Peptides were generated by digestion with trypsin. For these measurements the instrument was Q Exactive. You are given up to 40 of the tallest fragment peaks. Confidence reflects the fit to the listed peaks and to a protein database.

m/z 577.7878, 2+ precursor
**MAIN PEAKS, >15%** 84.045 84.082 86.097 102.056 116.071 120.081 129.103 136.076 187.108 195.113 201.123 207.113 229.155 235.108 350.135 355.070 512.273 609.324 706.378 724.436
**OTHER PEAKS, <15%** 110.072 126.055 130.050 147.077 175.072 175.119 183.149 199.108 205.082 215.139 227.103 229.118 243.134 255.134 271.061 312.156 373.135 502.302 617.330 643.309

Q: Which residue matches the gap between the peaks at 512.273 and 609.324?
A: The spacing of 97.051 matches proline (P), whose residue mass is 97.053.

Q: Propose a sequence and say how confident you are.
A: SFDVPPPPIDA, near certain

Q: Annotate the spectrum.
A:
* 86.10 = imm. L/I
* 120.08 = imm. F
* 195.11 = int(PP)
* 201.12 = int(ID-CO)
* 205.08 = y(2)
* 207.11 = a(2)
* 229.12 = int(ID)
* 235.11 = b(2)
* 312.16 = int(DVP)
* 350.14 = b(3)
* 502.30 = int(PPPPI)
* 512.27 = y(5)
* 609.32 = y(6)
* 617.33 = int(PPPPID)
* 643.31 = b(6)
* 706.38 = y(7)